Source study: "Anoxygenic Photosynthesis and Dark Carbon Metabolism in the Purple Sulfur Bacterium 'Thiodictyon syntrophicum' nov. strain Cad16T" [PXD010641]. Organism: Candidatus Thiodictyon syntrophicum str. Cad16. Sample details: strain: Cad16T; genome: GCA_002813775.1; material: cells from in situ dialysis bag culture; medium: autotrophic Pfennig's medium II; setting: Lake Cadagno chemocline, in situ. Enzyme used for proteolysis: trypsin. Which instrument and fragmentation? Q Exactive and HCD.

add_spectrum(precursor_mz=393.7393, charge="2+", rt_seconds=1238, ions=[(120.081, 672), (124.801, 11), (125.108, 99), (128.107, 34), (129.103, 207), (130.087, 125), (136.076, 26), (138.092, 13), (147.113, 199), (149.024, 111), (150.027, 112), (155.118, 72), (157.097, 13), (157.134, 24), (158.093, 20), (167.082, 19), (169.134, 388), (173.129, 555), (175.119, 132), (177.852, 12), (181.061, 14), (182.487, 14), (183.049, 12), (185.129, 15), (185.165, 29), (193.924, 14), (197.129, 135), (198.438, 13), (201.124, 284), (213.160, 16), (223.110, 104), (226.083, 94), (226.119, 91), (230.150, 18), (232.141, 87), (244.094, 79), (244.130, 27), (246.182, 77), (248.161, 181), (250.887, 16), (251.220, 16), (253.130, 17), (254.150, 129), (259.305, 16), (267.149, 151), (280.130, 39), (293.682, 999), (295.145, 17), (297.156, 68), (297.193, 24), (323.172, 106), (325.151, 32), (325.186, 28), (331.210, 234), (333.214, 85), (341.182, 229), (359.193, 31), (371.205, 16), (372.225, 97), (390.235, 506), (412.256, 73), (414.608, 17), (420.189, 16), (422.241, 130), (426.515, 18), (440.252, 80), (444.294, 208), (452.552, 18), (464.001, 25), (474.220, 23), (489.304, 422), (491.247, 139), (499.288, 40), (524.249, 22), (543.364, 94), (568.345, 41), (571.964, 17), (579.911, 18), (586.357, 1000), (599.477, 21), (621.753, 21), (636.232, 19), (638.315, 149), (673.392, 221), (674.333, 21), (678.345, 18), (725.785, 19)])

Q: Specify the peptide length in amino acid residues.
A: 8 residues long.

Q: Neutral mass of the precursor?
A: 785.464 Da, which is the difference m/z − 1.00728 multiplied by 2.

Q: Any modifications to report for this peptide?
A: No.

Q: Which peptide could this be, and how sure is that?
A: LSPVGSVK
Chance of being right: 99%

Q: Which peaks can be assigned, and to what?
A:
147.11  y1
246.18  y2
333.21  y3
390.24  y4
489.30  y5
586.36  y6
293.68  y6²⁺
673.39  y7
201.12  b2
129.10  y1-H2O
130.09  y1-NH3
372.23  y4-H2O
568.35  y6-H2O
173.13  a2
157.10  int(VG)
169.13  int(PV-CO)
197.13  int(PV)
226.12  int(VGS-H2O)
244.13  int(VGS)
254.15  int(PVG)
341.18  int(SPVG)
440.25  int(PVGSV)

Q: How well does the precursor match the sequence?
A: The m/z calculates to 393.7396, so the error is -0.8 ppm.

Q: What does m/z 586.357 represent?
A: The peak at m/z 586.357 belongs to y6, i.e. the last 6 residues (PVGSVK), charge 1+.

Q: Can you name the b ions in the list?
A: b2.

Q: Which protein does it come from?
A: Uncharacterized protein (THSYN_27170, A0A2K8UFD2), residues 54 to 61.